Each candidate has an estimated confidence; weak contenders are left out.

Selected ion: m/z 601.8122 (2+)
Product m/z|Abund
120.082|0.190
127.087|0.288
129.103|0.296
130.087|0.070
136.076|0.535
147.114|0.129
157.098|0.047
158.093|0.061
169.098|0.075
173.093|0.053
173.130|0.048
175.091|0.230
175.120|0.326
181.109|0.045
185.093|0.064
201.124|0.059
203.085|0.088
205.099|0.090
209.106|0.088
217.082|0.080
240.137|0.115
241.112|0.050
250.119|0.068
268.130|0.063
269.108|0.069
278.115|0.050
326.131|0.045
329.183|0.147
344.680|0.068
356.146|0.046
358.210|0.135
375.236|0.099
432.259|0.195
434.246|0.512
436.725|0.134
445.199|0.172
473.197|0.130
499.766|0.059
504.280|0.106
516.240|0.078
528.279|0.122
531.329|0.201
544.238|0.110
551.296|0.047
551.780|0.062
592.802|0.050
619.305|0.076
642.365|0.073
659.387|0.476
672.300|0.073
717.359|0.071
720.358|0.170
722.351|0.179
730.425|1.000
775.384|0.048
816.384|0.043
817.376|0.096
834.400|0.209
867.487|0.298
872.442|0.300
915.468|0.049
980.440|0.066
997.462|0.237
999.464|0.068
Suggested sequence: FGMHAQVGTVR
Conf.: 99%
Modifications: none
Elemental formula: C52H83N17O14S
Backbone bonds with an ion: 9 of 10
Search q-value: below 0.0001
Stretches of unproven order: T9-V10
Ions assigned: 175.120 (y1+); 375.236 (y3+); 432.259 (y4+); 531.329 (y5+); 659.387 (y6+); 730.425 (y7+); 867.487 (y8+); 434.246 (y8++); 499.766 (y9++); 528.279 (y10++); 205.099 (b2+); 473.197 (b4+); 544.238 (b5+); 672.300 (b6+); 158.093 (y1-NH3+); 358.210 (y3-NH3+); 642.365 (y6-NH3+); 516.240 (a5+); 592.802 (precursor-H2O++); 129.103 (int VG-CO); 157.098 (int VG); 173.130 (int TV-CO); 181.109 (int HA-CO); 201.124 (int TV); 209.106 (int HA); 241.112 (int MH-CO); 269.108 (int MH); 326.131 (int GMH); 120.082 (imm F)

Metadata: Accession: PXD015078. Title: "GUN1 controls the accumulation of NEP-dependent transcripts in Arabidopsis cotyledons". The sample was sourced from Arabidopsis thaliana. The sample: strain: Col-0; genotype: wild type; material: seedlings (cotyledons); treatment: none (no lincomycin); time: 6 days after sowing; extract: soluble protein fraction. Digestion of the proteins employed trypsin. The spectra were recorded on Q Exactive.